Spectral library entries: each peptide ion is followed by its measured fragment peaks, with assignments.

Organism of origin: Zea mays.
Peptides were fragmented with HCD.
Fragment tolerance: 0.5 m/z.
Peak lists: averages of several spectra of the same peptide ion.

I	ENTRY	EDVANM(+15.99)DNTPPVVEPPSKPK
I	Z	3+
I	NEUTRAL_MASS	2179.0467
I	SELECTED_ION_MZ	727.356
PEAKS
129.39  1646
169.26  752
175.12  845
181.11  723
185.18  784
199.07  959
226.15  988 = y2-H2O
227.14  1361 = b2-H2O or y2-NH3
231.08  1179
244.17  2191 = y2
245.12  2646 = b2
294.26  861
298.19  1028
313.22  1431
326.18  1204 = b3-H2O
327.29  2437 = y6++
344.17  739 = b3
360.14  949 = y10+++
393.35  963
397.28  757 = b4-H2O
410.34  3174
411.34  773
474.25  981
475.27  706
503.75  727 = b9++
522.39  1516
525.31  643
528.23  649
529.29  784 = b5
539.51  970 = y10++
550.38  1656
551.37  1589
552.32  760
556.39  1909 = y5
557.38  678 = y5 13C
573.25  797
574.36  812
588.04  6475 = y11++
592.24  923
653.50  10000 = y6
654.48  2842 = y6 13C
663.35  626
678.56  751
764.56  1136 = b14++ or y7-H2O
765.48  1517 = y7-NH3
766.51  1646
782.51  1785 = y7
863.40  659
880.47  2891
881.53  7485 = y8
882.54  2620 = y8 13C
883.64  946
931.65  716
971.46  821
979.54  633
980.60  2064 = y9
981.58  970 = y9 13C
988.45  1458 = b9-H2O
989.48  943 = b9-H2O 13C
1006.54  1230 = b9
1077.70  2947 = y10
1078.75  1395 = y10 13C
1174.77  3130 = y11
1175.73  1328 = y11 13C
//
P(correct): 0.99